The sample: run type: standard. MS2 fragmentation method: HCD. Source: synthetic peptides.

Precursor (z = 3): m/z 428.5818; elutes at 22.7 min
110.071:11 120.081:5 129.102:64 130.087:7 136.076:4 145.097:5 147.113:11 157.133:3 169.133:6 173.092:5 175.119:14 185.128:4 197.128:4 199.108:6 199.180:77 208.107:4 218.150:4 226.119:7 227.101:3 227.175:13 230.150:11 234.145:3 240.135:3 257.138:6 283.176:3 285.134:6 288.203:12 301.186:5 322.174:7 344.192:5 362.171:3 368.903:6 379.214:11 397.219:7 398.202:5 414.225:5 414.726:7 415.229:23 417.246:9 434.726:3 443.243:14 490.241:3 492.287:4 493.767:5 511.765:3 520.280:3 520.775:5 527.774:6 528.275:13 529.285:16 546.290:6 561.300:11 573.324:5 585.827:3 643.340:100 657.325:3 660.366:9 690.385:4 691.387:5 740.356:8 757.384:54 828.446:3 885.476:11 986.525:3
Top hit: LIATKNPEEIR (0.99)
PTMs: none
Chemical formula: C56H98N16O18
Precursor mass error: -0.7 ppm
Matched intensity: 65%
Bonds covered: 10 of 10
Precursor neutral mass: 1282.724 Da
Peak identities: 145.097 internal AT-CO, 157.133 internal IA-CO, 173.092 internal AT, 175.119 y1, 185.128 internal IA, 199.108 internal PE-CO, 199.180 a2, 227.101 internal PE, 227.175 b2, 230.150 internal TK, 283.176 internal ATK-H2O, 288.203 y2, 301.186 internal ATK, 322.174 y5++, 344.192 internal TKN, 415.229 internal ATKN, 417.246 y3, 434.726 y7-NH3++, 443.243 y7++, 493.767 y8++, 520.280 y9-H2O++, 520.775 y9-NH3++, 528.275 y4-H2O, 529.285 y9++, 546.290 y4, 585.827 y10++, 643.340 y5, 740.356 y6-NH3, 757.384 y6, 885.476 y7, 986.525 y8